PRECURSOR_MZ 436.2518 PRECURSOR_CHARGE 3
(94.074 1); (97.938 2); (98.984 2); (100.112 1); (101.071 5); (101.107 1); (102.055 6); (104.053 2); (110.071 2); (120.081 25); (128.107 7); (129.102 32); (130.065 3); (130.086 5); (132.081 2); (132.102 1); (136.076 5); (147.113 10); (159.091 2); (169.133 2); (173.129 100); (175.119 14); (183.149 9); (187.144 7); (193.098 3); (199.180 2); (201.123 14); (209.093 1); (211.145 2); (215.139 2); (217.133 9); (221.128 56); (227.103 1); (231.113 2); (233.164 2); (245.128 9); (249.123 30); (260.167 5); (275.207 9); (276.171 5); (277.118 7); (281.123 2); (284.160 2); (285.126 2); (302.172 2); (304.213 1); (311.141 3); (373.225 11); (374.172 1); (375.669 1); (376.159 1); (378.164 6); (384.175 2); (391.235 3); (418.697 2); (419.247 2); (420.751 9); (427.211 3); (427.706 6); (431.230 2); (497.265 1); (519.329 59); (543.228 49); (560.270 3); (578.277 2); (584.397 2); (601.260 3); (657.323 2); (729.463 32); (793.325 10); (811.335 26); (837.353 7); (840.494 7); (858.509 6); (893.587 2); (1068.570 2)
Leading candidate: SITFEPIPFKK [99%]
Mods: none; Molecular formula: C64H99N13O16; Bond coverage: 7 of 10; Protein: HTH OST-type domain-containing protein (NEMVEDRAFT_v1g175950, A7T0C0); Position in protein: 34-44; Observed mass: 1305.734 Da; Residues the ladder does not order: S1-I2, P6-I7, P8-F9
Peak identities: 101.107 (imm(K)); 102.055 (imm(E)); 120.081 (imm(F)); 129.102 (y_1-H2O); 130.086 (y_1-NH3); 147.113 (y_1); 173.129 (a_2); 183.149 (int. PI-CO); 187.144 (int. IT-CO); 201.123 (b_2); 209.093 (int. EP-H2O); 211.145 (int. PI); 215.139 (int. IT); 217.133 (int. PF-CO); 221.128 (int. TF-CO); 227.103 (int. EP); 231.113 (int. TF-H2O); 245.128 (int. PF); 249.123 (int. TF); 260.167 (y_4++); 275.207 (y_2); 276.171 (int. FK); 277.118 (int. FE); 284.160 (b_3-H2O); 302.172 (b_3); 373.225 (int. PFK); 374.172 (int. FEP); 378.164 (int. TFE); 420.751 (y_7-H2O++); 431.230 (b_4-H2O); 519.329 (y_4); 560.270 (b_5-H2O); 578.277 (b_5); 657.323 (b_6-H2O); 729.463 (y_6); 840.494 (y_7-H2O); 858.509 (y_7)

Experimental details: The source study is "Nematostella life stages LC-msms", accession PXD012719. Species: Nematostella vectensis. The sample was digested using trypsin. Instrument used: Q Exactive. Fragments with a clear isotope pattern were recalculated as singly charged ions.